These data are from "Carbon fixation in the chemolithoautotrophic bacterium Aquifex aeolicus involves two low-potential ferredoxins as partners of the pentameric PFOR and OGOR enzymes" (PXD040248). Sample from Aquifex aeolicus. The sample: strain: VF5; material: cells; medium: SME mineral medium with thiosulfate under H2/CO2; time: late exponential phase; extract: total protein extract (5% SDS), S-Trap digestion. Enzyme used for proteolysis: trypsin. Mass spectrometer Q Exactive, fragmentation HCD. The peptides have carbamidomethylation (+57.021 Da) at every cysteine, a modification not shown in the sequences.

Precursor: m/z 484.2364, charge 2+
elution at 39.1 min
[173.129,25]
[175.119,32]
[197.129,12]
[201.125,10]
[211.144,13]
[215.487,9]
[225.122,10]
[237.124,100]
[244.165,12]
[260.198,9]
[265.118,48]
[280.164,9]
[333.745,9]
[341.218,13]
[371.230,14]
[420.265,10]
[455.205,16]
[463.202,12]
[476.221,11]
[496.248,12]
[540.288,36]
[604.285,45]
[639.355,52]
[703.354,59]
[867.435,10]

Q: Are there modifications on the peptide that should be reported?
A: Yes (oxidation on M6).

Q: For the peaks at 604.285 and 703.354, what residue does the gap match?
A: Observed 99.069, residue mass 99.068, matched to valine (V).

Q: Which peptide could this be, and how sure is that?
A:
1. TYVGAM(+15.99)PGR, probability 99%

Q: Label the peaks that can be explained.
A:
y1	175.119
y6	604.285
y7	703.354
b2	265.118
y6-64	540.288
y7-64	639.355
a2	237.124